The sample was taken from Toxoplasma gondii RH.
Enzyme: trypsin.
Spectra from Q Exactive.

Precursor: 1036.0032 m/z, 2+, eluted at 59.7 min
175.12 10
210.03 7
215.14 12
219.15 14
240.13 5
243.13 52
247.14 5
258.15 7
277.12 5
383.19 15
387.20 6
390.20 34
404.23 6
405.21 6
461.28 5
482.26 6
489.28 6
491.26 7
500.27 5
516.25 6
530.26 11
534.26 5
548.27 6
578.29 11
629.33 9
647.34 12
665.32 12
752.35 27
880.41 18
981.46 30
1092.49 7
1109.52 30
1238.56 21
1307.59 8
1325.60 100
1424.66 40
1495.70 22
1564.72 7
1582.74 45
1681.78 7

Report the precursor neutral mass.
It comes to 2069.992 Da, via (m/z − 1.00728) × 2.

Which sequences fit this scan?
LEFVSAVSEQTQSSSSTQR
Confidence: 0.99

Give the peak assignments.
y_1 at 175.12, a_2 at 215.14, int. FV-CO at 219.15, int. VSA-H2O at 240.13, b_2 at 243.13, int. FV at 247.14, int. VSA at 258.15, int. EF at 277.12, y_3-NH3 at 387.20, b_3 at 390.20, y_3 at 404.23, int. FVSA at 405.21, a_4 at 461.28, b_4 at 489.28, y_4 at 491.26, y_5 at 578.29, b_6-H2O at 629.33, b_6 at 647.34, y_6 at 665.32, y_7 at 752.35, y_8 at 880.41, y_9 at 981.46, y_10-NH3 at 1092.49, y_10 at 1109.52, y_11 at 1238.56, y_12-H2O at 1307.59, y_12 at 1325.60, y_13 at 1424.66, y_14 at 1495.70, y_15-H2O at 1564.72, y_15 at 1582.74

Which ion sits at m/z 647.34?
The peak at m/z 647.34 comes from b_6, that is, the first 6 residues (LEFVSA), charge 1+.